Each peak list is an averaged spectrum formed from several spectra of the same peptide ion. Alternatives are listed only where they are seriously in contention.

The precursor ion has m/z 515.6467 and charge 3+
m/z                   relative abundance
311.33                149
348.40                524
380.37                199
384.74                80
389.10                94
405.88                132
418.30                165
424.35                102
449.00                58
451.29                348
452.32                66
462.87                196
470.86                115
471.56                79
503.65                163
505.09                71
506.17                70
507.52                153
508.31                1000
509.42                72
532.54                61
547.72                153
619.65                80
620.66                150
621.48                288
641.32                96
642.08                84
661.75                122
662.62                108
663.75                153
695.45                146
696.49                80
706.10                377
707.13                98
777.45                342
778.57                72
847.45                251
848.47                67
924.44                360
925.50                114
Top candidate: [iTRAQ8plex]-LGGSSAFIGK[iTRAQ8plex] (99%)
Modified residues: an iTRAQ 8-plex tag on the N-terminus and an iTRAQ 8-plex tag on K10 | Molecular formula: C56[13C]14H117N17[15N]2O19 | Stretches of unproven order: S4-A6
Fragment annotation:
mz,ion
451.29,y1
508.31,y2
621.48,y3
311.33,y3++
384.74,y4++
507.52,y7++
418.30,b1
777.45,b6
389.10,b6++
924.44,b7
462.87,b7++
547.72,b9++
380.37,b6-H2O++
452.32,y1 isotope
509.42,y2 isotope
778.57,b6 isotope
925.50,b7 isotope

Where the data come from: Sample source (organism): Arabidopsis thaliana. Tandem mass spectra were obtained by CID. Fragment masses are of low resolution, good to about 0.5 m/z.